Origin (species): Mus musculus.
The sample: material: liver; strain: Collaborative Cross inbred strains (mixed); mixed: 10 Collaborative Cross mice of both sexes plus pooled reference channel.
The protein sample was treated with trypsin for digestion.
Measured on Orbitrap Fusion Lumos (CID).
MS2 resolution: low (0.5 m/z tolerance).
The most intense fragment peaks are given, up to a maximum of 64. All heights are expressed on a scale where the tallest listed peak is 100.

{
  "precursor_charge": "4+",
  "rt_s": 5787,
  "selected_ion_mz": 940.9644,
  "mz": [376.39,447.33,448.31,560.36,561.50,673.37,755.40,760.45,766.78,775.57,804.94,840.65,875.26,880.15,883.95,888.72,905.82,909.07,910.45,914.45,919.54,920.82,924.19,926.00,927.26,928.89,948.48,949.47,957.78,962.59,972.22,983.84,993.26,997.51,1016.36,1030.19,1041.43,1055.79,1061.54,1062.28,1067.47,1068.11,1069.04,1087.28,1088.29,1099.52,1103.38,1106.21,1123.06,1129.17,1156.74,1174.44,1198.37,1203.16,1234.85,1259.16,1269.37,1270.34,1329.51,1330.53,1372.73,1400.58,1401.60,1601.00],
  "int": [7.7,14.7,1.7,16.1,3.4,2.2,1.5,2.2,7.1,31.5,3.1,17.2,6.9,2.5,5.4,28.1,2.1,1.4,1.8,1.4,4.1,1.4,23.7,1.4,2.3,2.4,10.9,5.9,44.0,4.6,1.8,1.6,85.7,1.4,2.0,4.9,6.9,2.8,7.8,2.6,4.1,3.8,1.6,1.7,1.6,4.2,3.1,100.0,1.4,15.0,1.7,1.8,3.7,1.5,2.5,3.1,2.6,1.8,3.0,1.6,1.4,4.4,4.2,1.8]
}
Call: [+229.1629]-TNDGGLAAGSPAMHVASFAPEPC[+57.0215]TDNSDSLIAK[+229.1629] isolated at M+1
Estimated probability: 90%
Mods: a TMT 6/10/11-plex tag on the N-terminus, carbamidomethylation on C23 and a TMT 6/10/11-plex tag on K33
Elemental formula: C154[13C]8H257N41[15N]2O55S2
Share of listed intensity explained: 73%
Backbone bonds with an ion: 11 of 32
Taxon: Mus musculus
Residues the ladder does not order: T1-V15, A16-S17, P20-E21, P22-C23, T24-N26, S27-D28
Identified fragments: {"376.39": "y1", "447.33": "y2", "448.31": "y2 M+1", "560.36": "y3 or b3", "673.37": "y4", "760.45": "y5", "775.57": "y12++", "804.94": "b15++", "840.65": "b16++ or y21+++", "883.95": "b17++", "888.72": "y14++", "924.19": "y15++", "948.48": "b18-H2O++", "957.78": "b18++", "962.59": "y7", "993.26": "b19++", "1106.21": "b21++ or y31+++", "1234.85": "b23++"}